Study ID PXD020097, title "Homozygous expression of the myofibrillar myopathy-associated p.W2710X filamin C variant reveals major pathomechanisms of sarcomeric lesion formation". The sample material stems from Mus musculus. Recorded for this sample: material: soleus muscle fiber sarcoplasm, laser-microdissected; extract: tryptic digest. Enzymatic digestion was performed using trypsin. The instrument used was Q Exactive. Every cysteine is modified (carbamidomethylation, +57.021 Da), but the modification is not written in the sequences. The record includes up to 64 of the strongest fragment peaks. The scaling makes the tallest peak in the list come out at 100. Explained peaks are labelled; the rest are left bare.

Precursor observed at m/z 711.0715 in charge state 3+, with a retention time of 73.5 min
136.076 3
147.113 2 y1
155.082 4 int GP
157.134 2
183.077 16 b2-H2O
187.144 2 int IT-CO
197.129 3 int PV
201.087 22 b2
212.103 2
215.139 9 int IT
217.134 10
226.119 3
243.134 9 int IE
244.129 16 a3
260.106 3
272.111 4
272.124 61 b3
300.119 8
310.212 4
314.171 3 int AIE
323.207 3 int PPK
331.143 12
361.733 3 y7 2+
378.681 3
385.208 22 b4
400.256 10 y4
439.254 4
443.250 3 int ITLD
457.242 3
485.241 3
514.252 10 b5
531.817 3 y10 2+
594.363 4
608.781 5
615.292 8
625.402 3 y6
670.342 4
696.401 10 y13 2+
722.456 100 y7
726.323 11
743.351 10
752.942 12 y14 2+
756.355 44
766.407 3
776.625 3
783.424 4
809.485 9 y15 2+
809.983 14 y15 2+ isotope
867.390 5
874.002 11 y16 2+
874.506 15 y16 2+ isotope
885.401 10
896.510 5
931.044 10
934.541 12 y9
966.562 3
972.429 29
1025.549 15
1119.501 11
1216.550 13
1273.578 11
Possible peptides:
  [Formyl]-TAAIEIITLDKPDPPKGPVK 0.85
Molecular formula: C97H163N23O30; Theoretical neutral mass: 2130.1936 Da; Intensity explained: 59%; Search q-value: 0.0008; Neutral mass: 2130.193 Da; Order taken from the database: T1-A2, T8-D10, P12-D13, P15-K16, G17-V19